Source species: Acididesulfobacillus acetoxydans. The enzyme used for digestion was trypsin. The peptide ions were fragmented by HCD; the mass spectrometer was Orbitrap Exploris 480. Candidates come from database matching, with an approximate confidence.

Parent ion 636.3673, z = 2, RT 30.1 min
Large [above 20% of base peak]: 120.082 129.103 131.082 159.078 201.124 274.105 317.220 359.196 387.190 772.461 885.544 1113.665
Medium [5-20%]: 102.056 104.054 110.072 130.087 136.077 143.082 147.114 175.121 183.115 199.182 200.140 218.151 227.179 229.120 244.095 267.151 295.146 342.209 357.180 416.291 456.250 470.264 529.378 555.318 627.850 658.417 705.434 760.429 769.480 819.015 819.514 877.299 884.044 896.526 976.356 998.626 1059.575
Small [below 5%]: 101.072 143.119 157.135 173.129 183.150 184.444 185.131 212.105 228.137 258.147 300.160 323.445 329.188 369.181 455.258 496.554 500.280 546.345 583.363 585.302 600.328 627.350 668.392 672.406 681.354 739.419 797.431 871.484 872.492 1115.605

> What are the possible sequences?
  SADILNEIVVAK [secure, 99%]

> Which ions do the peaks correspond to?
147.114: y1; 218.151: y2; 317.220: y3; 416.291: y4; 529.378: y5; 658.417: y6; 772.461: y7; 885.544: y8; 998.626: y9; 1113.665: y10; 159.078: b2; 274.105: b3; 387.190: b4; 500.280: b5; 129.103: y1-H2O; 130.087: y1-NH3; 200.140: y2-H2O; 201.124: y2-NH3; 369.181: b4-H2O; 131.082: a2; 359.196: a4; 627.850: precursor-NH3^2+; 199.182: int(IL-CO); 227.179: int(IL); 228.137: int(LN); 229.120: int(DI); 244.095: int(NE); 300.160: int(ADI); 357.180: int(LNE); 456.250: int(DILN); 470.264: int(ILNE); 102.056: imm. E

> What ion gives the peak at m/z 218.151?
The annotation at m/z 218.151 is y2, which stands for the last 2 residues (AK), charge 1+.

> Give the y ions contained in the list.
y1, y2, y3, y4, y5, y6, y7, y8, y9 and y10.